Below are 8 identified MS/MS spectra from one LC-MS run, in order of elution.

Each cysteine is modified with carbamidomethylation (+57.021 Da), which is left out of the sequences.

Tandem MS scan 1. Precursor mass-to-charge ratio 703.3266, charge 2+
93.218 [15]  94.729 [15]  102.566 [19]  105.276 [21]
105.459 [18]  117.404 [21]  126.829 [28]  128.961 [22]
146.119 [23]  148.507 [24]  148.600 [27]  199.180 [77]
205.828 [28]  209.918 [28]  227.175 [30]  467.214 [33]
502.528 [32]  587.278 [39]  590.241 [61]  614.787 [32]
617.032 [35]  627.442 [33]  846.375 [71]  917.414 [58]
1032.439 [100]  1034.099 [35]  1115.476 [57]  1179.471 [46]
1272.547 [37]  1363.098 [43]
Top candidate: ILM[Oxidation]DAGAMHSTDK
Posterior probability: 90%
Neutral mass: 1404.639 Da
Identified fragments: a(2) at 199.18; b(2) at 227.18; y(5) at 587.28; y(11)^2 at 590.24; y(8) at 846.38; y(9) at 917.41; y(10) at 1032.44; y(11)-64 at 1115.48; y(11) at 1179.47

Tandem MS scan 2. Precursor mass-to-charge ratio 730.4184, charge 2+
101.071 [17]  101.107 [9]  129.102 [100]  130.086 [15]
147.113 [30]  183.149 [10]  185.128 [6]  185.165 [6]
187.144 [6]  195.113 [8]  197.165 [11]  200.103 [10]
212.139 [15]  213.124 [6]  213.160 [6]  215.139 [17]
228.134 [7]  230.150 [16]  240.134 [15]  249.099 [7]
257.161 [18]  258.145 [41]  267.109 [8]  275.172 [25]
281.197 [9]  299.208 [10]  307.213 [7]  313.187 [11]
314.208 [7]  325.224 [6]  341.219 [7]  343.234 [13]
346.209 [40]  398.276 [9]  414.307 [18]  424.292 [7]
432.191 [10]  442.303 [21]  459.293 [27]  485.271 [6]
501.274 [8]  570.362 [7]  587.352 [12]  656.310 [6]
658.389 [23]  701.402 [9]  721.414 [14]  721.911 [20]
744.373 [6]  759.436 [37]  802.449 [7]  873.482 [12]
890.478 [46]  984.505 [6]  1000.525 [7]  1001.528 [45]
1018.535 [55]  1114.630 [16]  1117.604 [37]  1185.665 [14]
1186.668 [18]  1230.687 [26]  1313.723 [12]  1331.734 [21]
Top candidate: KTLVQMTAQLAQK
Posterior probability: 99%
Neutral mass: 1458.822 Da
Identified fragments: immonium Q at 101.07; a(1) at 101.11; y(1)-18 at 129.10; y(1)-17 at 130.09; y(1) at 147.11; internal-LA at 185.13; internal-LV-28 at 185.17; internal-TL-28 at 187.14; internal-AQ at 200.10; b(2)-18 at 212.14; b(2)-17 at 213.12; internal-LV at 213.16; internal-TL at 215.14; internal-VQ at 228.13; b(2) at 230.15; y(2)-18 at 257.16; y(2)-17 at 258.15; y(2) at 275.17; internal-AQL at 313.19; internal-TLV at 314.21; b(3)-18 at 325.22; internal-LVQ at 341.22; b(3) at 343.23; y(3) at 346.21; a(4) at 414.31; b(4)-18 at 424.29; internal-QMTA at 432.19; b(4) at 442.30; y(4) at 459.29; b(9)^2 at 501.27; b(5) at 570.36; y(5) at 587.35; y(6) at 658.39; b(6) at 701.40; precursor-18^2 at 721.41; precursor-17^2 at 721.91; y(7) at 759.44; b(7) at 802.45; b(8) at 873.48; y(8) at 890.48; y(9)-18 at 1000.53; y(9) at 1018.54; b(10) at 1114.63; y(10) at 1117.60; b(11) at 1185.67; b(11) M+1 at 1186.67; y(11) at 1230.69; b(12) at 1313.72; y(12) at 1331.73

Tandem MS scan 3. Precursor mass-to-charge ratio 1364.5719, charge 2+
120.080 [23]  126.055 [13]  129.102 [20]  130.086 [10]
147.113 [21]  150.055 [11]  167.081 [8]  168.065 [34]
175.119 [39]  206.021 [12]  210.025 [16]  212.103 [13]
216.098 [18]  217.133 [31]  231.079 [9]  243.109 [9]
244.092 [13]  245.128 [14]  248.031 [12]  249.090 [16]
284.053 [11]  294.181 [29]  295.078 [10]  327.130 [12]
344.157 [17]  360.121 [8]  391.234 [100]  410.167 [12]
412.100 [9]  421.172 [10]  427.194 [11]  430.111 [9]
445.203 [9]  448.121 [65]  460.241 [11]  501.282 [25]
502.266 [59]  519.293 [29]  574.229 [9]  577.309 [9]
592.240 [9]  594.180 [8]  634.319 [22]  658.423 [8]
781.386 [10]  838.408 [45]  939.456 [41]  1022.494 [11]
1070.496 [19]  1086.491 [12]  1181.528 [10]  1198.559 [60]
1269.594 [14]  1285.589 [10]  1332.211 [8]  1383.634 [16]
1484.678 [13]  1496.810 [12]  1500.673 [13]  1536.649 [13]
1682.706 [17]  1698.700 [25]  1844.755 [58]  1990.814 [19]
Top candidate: TNQTM[Oxidation]M[Oxidation]QDDFTNAQMTGFDQPFK
Posterior probability: 99%
Neutral mass: 2727.129 Da
Identified fragments: immonium F at 120.08; y(1)-18 at 129.10; y(1)-17 at 130.09; y(1) at 147.11; b(2) at 216.10; internal-PF-28 at 217.13; internal-TM[Oxidation]-18 at 231.08; internal-NQ at 243.11; internal-QD at 244.09; internal-PF at 245.13; internal-TM[Oxidation] at 249.09; y(2) at 294.18; internal-M[Oxidation]M[Oxidation] at 295.08; b(3)-17 at 327.13; b(3) at 344.16; y(3) at 391.23; internal-TGFD at 421.17; b(4)-18 at 427.19; b(4) at 445.20; y(4)-18 at 501.28; y(4)-17 at 502.27; y(4) at 519.29; b(5)-18 at 574.23; b(5) at 592.24; y(5) at 634.32; y(6) at 781.39; y(7) at 838.41; y(8) at 939.46; y(9) at 1070.50; y(10)-17 at 1181.53; y(10) at 1198.56; y(11) at 1269.59; y(12) at 1383.63; y(13) at 1484.68

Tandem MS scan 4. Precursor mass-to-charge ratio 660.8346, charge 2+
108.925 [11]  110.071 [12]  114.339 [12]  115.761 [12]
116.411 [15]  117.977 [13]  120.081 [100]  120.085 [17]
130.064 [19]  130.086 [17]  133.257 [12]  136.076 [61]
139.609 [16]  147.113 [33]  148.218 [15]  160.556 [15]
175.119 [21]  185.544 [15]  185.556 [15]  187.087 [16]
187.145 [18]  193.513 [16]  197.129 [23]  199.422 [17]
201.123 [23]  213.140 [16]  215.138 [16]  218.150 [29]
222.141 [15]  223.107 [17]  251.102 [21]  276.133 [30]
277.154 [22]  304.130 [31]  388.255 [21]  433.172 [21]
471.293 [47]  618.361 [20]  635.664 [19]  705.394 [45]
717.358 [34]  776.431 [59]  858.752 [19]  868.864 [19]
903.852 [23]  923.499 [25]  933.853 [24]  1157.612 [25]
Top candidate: YSFFASFPAGVK
Posterior probability: 99%
Neutral mass: 1319.655 Da
Identified fragments: immonium F at 120.08; y(1)-17 at 130.09; immonium Y at 136.08; y(1) at 147.11; a(2) at 223.11; b(2) at 251.10; y(5) at 471.29; y(6) at 618.36; y(7) at 705.39; y(8) at 776.43; y(9) at 923.50

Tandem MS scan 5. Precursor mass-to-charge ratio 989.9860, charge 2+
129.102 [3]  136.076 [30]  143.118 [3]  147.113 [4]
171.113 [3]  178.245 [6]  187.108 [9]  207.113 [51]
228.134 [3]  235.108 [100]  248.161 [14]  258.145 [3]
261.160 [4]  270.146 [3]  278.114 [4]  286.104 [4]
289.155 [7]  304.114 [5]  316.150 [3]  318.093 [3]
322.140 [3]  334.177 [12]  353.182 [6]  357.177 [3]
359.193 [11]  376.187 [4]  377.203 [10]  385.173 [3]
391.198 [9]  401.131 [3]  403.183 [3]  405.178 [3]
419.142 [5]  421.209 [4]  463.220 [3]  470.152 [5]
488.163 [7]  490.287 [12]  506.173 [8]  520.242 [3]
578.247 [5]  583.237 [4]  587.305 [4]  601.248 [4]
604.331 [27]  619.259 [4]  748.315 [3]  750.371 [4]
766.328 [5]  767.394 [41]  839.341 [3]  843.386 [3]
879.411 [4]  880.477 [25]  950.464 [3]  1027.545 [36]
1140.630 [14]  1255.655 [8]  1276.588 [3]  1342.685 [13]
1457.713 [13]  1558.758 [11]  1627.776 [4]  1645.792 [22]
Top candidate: YAVSTDSDIFLYNLETK
Posterior probability: 99%
Neutral mass: 1977.957 Da
Identified fragments: y(1)-18 at 129.10; immonium Y at 136.08; internal-AV-28 at 143.12; y(1) at 147.11; internal-AV at 171.11; internal-VS at 187.11; a(2) at 207.11; internal-NL at 228.13; b(2) at 235.11; y(2) at 248.16; internal-AVS at 258.15; internal-IF at 261.16; internal-YN at 278.11; internal-STD-18 at 286.10; internal-STD at 304.11; internal-SDI at 316.15; internal-DSD at 318.09; b(3) at 334.18; internal-NLE at 357.18; y(3)-18 at 359.19; internal-DIF at 376.19; y(3) at 377.20; internal-LYN at 391.20; internal-VSTD at 403.18; internal-TDSD at 419.14; b(4) at 421.21; internal-SDIF at 463.22; y(4) at 490.29; internal-YNLE at 520.24; y(5)-17 at 587.31; y(5) at 604.33; y(6)-17 at 750.37; y(6) at 767.39; b(8) at 839.34; y(7) at 880.48; y(8) at 1027.55; y(9) at 1140.63; y(10) at 1255.66; y(11) at 1342.69; y(12) at 1457.71; y(13) at 1558.76; y(14)-18 at 1627.78; y(14) at 1645.79

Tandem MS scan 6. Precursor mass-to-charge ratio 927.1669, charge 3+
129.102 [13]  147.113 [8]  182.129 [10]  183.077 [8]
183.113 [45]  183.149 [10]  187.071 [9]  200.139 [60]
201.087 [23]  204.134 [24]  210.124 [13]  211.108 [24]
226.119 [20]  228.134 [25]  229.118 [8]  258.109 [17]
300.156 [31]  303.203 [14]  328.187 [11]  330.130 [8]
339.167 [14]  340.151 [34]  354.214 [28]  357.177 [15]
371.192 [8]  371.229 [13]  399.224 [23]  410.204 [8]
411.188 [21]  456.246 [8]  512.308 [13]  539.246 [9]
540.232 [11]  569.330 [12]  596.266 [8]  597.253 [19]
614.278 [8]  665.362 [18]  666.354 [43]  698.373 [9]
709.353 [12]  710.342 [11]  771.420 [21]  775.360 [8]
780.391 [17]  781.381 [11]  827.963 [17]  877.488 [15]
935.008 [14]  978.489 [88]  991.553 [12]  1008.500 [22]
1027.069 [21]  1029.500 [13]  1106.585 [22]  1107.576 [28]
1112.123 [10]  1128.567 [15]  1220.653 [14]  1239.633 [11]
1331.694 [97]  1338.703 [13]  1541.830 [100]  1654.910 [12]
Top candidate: QVEAEGIAIDVLPLPQKPTDFSGAVGK
Posterior probability: 99%
Neutral mass: 2778.479 Da
Identified fragments: y(1)-18 at 129.10; y(1) at 147.11; internal-EA-18 at 183.08; internal-EG at 187.07; a(2) at 200.14; internal-EA at 201.09; y(2) at 204.13; b(2)-18 at 210.12; b(2)-17 at 211.11; internal-PQ at 226.12; b(2) at 228.13; internal-VE at 229.12; internal-AEG at 258.11; internal-VEA at 300.16; y(3) at 303.20; internal-IDV at 328.19; internal-EAE at 330.13; b(3)-18 at 339.17; b(3)-17 at 340.15; internal-PQK at 354.21; b(3) at 357.18; internal-AEGI at 371.19; internal-AIDV at 399.22; b(4)-18 at 410.20; b(4)-17 at 411.19; b(5)-18 at 539.25; b(5)-17 at 540.23; b(6)-18 at 596.27; b(6)-17 at 597.25; b(6) at 614.28; y(7) at 665.36; y(13)^2 at 666.35; b(7)-18 at 709.35; b(7)-17 at 710.34; y(15)^2 at 771.42; y(8) at 780.39; y(16)^2 at 827.96; y(18)^2 at 935.01; y(10) at 978.49; y(19)^2 at 991.55; b(10)-18 at 1008.50; y(20)^2 at 1027.07; y(11) at 1106.59; b(11)-18 at 1107.58; y(22)^2 at 1112.12; b(12)-18 at 1220.65; y(13) at 1331.69; y(15) at 1541.83; y(16) at 1654.91

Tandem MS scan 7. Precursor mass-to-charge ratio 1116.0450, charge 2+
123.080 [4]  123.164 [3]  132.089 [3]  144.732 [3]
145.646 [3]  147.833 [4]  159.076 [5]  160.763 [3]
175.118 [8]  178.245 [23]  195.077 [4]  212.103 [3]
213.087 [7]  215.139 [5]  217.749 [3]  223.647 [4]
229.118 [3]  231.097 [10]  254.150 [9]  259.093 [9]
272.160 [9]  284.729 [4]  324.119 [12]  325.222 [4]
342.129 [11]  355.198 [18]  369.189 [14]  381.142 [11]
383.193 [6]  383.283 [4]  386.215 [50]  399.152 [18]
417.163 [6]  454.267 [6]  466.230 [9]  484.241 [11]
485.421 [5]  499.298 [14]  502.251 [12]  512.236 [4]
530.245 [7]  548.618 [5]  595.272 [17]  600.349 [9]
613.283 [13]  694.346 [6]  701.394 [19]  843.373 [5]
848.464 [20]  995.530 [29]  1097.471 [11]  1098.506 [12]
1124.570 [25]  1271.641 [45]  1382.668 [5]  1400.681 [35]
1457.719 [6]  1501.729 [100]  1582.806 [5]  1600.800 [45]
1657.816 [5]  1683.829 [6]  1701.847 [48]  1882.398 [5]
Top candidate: EETGLTVTEFEFFTTLPNR
Posterior probability: 99%
Neutral mass: 2230.075 Da
Identified fragments: internal-TG at 159.08; y(1) at 175.12; internal-PN at 212.10; internal-LT at 215.14; a(2) at 231.10; internal-TGL-18 at 254.15; b(2) at 259.09; internal-TGL at 272.16; b(3)-18 at 342.13; y(3)-17 at 369.19; y(3) at 386.22; b(4)-18 at 399.15; b(4) at 417.16; y(4) at 499.30; a(5) at 502.25; b(5)-18 at 512.24; b(5) at 530.25; y(5) at 600.35; b(6)-18 at 613.28; y(6) at 701.39; y(7) at 848.46; y(8) at 995.53; y(9) at 1124.57; y(10) at 1271.64; y(11)-18 at 1382.67; y(11) at 1400.68; y(12) at 1501.73; y(13) at 1600.80; y(14)-18 at 1683.83; y(14) at 1701.85

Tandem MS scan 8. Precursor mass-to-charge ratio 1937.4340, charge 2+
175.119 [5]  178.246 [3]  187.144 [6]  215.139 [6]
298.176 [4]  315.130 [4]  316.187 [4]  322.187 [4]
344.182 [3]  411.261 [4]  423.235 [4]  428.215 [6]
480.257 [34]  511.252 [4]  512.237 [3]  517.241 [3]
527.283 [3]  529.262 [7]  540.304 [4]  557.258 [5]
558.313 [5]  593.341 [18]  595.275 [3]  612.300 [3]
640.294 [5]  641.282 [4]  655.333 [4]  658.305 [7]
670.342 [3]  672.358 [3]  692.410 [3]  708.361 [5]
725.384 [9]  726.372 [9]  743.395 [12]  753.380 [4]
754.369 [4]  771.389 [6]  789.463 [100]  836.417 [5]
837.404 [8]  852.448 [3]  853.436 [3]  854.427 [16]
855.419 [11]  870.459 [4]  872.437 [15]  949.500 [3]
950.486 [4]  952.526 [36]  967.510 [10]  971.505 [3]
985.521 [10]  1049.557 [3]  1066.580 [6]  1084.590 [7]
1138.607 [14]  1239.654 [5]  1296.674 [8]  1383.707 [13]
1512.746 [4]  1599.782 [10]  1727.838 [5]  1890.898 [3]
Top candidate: TITLENAEIVVTAENCPQYQSESGTWYPVIGTFR
Posterior probability: 99%
Neutral mass: 3872.853 Da
Identified fragments: y(1) at 175.12; a(2) at 187.14; b(2) at 215.14; b(3)-18 at 298.18; internal-ENA at 315.13; b(3) at 316.19; y(2) at 322.19; internal-TLE at 344.18; b(4)-18 at 411.26; y(3) at 423.24; internal-LENA at 428.22; y(4) at 480.26; internal-PQYQ at 517.24; b(5)-18 at 540.30; b(5) at 558.31; y(5) at 593.34; b(6)-17 at 655.33; b(6) at 672.36; y(6) at 692.41; b(7)-18 at 725.38; b(7)-17 at 726.37; b(7) at 743.40; y(7) at 789.46; b(8)-18 at 854.43; b(8) at 872.44; y(8) at 952.53; b(9)-18 at 967.51; b(9) at 985.52; b(10)-18 at 1066.58; b(10) at 1084.59; y(9) at 1138.61; y(10) at 1239.65; y(11) at 1296.67; y(12) at 1383.71; y(13) at 1512.75; y(14) at 1599.78; y(15) at 1727.84; y(16) at 1890.90

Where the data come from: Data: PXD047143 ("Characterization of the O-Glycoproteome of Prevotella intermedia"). The sample comes from Prevotella intermedia ATCC 25611 = DSM 20706. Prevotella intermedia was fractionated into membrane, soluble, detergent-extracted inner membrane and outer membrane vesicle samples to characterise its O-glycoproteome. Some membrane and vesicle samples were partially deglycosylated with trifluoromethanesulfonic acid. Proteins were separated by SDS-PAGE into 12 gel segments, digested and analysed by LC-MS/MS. Digestion enzyme: trypsin. Measured on Orbitrap Fusion Lumos.